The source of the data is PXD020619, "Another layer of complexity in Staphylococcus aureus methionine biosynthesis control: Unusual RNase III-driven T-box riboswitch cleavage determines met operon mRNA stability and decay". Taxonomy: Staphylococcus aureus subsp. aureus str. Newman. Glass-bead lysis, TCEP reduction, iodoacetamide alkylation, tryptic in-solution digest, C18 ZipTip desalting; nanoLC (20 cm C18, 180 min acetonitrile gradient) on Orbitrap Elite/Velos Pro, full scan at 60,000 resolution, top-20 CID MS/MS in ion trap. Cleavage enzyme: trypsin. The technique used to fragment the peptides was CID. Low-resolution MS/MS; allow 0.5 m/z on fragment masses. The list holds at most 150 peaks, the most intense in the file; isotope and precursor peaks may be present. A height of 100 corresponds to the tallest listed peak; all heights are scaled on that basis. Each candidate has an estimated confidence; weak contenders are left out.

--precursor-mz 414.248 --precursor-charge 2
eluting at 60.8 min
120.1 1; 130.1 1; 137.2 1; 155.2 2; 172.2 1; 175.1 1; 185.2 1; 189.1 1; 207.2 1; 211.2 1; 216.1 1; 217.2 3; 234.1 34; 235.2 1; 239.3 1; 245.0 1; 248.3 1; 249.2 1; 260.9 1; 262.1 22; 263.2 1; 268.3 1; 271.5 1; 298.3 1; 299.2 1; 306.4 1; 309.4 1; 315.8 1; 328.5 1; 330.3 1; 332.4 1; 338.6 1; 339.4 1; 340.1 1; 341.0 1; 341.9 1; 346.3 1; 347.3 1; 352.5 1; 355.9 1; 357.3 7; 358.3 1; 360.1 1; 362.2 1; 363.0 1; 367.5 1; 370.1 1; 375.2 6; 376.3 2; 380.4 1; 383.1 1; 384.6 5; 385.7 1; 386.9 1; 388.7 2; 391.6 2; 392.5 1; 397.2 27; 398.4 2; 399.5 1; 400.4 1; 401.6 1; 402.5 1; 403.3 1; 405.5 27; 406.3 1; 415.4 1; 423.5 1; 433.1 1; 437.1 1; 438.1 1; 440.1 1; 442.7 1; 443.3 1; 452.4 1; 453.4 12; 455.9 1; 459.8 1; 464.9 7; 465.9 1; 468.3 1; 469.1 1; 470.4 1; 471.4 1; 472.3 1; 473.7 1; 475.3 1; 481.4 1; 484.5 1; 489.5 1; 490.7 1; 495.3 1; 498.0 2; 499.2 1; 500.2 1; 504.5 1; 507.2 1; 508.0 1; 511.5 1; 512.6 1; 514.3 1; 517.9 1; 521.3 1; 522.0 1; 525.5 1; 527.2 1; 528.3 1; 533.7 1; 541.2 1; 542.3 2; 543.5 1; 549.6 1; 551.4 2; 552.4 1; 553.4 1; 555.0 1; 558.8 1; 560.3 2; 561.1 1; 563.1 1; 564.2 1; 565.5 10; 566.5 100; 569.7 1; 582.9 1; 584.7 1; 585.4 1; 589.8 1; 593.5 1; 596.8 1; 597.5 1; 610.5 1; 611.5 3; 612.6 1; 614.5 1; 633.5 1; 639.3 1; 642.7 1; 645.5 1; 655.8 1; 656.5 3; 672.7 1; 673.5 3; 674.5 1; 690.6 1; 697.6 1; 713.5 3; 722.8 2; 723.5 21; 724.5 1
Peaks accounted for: y1 +K[Label:13C(6)15N(2)] at 155.2 | y4 +NAI at 453.4 | y5 +I at 566.5 | y6 +F at 713.5 | b2 +NF at 262.1 | b3 +I at 375.2 | b6 +NAI at 673.5 | b3-H2O at 357.3 | b6-NH3 at 656.5 | a2 at 234.1 | p-H2O 2+ at 405.5 | b3-H2O isotope at 358.3 | b6 isotope at 674.5
Proposed sequence: NFINAIK[Label:13C(6)15N(2)]
Posterior probability: 99%
Could also be: none found
Modifications: a heavy SILAC label on K7; Elemental formula: C32[13C]6H62N8[15N]2O10; Share of listed intensity explained: 56%; Bond coverage: 4 of 6; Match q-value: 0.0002; Order taken from the database: N4-I6